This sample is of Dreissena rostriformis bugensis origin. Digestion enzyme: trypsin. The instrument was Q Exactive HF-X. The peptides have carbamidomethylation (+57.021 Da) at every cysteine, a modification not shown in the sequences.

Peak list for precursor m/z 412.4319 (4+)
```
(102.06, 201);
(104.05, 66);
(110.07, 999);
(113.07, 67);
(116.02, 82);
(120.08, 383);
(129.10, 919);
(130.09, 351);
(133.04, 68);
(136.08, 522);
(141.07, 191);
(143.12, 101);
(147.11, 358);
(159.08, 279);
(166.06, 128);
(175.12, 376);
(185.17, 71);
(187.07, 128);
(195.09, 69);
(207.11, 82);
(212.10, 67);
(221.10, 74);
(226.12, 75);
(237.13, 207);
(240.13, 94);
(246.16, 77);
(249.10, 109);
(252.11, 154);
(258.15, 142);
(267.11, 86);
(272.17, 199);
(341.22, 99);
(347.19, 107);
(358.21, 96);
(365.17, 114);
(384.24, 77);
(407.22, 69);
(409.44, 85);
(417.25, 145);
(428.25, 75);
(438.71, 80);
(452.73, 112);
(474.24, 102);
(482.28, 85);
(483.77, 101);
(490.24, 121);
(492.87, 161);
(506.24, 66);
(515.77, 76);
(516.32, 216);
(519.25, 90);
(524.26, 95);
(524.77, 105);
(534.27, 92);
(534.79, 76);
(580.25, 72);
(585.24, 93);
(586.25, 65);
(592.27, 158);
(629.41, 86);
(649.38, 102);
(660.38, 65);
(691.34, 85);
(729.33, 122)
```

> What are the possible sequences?
- AVHESCSFHNMAEK 99%

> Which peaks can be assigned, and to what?
| m/z | ion |
|---|---|
| 147.11 | y1 |
| 347.19 | y3 |
| 592.27 | y5 |
| 729.33 | y6 |
| 365.17 | y6(2+) |
| 438.71 | y7(2+) |
| 492.87 | y12(3+) |
| 585.24 | b10(2+) |
| 129.10 | y1-H2O |
| 130.09 | y1-NH3 |
| 258.15 | y2-H2O |
| 506.24 | b5-H2O |
| 143.12 | a2 |
| 102.06 | immonium E |
| 104.05 | immonium M |
| 110.07 | immonium H |
| 120.08 | immonium F |
| 133.04 | immonium C(cam) |

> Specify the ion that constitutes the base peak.
The peak at m/z 110.07 is immonium H: the immonium ion of histidine.